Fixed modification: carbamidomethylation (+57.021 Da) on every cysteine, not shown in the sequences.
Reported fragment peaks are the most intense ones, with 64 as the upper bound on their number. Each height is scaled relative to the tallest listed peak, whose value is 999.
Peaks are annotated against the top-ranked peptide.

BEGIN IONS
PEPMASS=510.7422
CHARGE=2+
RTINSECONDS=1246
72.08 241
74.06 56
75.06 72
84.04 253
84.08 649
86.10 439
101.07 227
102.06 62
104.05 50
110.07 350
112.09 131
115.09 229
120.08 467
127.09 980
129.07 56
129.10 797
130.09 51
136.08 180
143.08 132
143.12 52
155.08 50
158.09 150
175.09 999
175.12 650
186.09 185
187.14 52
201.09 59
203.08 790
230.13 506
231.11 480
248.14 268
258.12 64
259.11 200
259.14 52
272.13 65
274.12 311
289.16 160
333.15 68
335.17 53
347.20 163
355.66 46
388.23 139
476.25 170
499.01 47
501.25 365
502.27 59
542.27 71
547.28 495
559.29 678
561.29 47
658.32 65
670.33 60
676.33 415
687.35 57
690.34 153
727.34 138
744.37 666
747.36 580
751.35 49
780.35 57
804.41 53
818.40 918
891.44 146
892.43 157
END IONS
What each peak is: y(1) +R 175.12; y(3) +AT 347.20; y(4) +E 476.25; y(5) +A 547.28; y(6) +E 676.33; y(7) +A 747.36; y(8) +A 818.40; b(2) +AM 203.08; b(3) +A 274.12; y(1)-NH3 158.09; y(2)-NH3 259.14; y(6)-H2O 658.32; a(2) 175.09; imm. T 74.06; imm. E-H2O 84.04; imm. E 102.06; imm. M 104.05; imm. R-NH3 112.09
Hits: {"AMAAEAEATR": 0.99}
Modified residues: none; Elemental formula: C40H69N13O16S; Share of listed intensity explained: 38%; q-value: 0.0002; Precursor neutral mass: 1019.470 Da

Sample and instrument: Taxonomy: Dreissena polymorpha. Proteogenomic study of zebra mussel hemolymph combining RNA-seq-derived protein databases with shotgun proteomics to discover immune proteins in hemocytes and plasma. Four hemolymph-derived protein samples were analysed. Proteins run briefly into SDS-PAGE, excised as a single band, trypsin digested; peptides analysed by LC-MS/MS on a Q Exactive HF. enzyme=trypsin.